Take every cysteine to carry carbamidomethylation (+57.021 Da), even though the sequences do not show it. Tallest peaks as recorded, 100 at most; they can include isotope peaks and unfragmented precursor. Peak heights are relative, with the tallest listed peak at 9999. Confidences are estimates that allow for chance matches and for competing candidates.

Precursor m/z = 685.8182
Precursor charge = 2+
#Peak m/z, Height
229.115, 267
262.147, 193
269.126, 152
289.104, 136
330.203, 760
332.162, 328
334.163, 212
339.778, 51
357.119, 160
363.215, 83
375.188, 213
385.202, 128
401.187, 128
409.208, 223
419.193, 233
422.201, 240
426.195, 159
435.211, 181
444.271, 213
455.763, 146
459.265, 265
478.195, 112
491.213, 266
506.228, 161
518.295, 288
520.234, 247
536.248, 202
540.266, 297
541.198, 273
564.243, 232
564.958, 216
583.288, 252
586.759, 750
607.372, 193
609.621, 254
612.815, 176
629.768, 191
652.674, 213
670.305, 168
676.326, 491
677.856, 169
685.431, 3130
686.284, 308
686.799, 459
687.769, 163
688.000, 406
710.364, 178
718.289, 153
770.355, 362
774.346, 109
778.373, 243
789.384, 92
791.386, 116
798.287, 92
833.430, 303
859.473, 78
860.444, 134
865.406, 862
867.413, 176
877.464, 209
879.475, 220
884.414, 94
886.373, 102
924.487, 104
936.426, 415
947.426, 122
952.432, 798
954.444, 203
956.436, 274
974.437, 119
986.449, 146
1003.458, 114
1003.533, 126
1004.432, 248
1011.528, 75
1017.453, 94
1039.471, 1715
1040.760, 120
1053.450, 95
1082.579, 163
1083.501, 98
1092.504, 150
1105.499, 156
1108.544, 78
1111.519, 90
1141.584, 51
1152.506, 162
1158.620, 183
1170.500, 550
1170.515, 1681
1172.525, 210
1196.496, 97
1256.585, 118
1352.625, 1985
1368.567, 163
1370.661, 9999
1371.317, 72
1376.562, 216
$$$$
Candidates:
- SLMSSSK(hib)EEMR, 90%
PTMs: hydroxyisobutyrylation on K7
Molecular formula: C54H95N15O22S2
Calculated mass: 1369.6218 Da
Explained intensity: 20%
Bonds covered: 8 of 10
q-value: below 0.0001
Species: Mus musculus
Fragment assignments:
ion	m/z
b3	332.162
b4-H2O	401.187
b4	419.193
y3	435.211
b5	506.228
y8++	520.234
y4	564.243
y5	778.373
b7-H2O	789.384
y6	865.406
b8	936.426
y7	952.432
y8	1039.471
y9-H2O	1152.506
y9	1170.515
b10	1196.496

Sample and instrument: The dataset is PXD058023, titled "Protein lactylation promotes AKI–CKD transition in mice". Sample source (organism): Mus musculus. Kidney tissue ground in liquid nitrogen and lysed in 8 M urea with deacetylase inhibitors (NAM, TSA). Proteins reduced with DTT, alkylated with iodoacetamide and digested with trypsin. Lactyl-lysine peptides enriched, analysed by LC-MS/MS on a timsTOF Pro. Conditions of this sample: material: kidney. For digestion, trypsin was used. Mass spectrometer used: timsTOF Pro. The software merged each recognised isotope cluster into one peak at charge 1.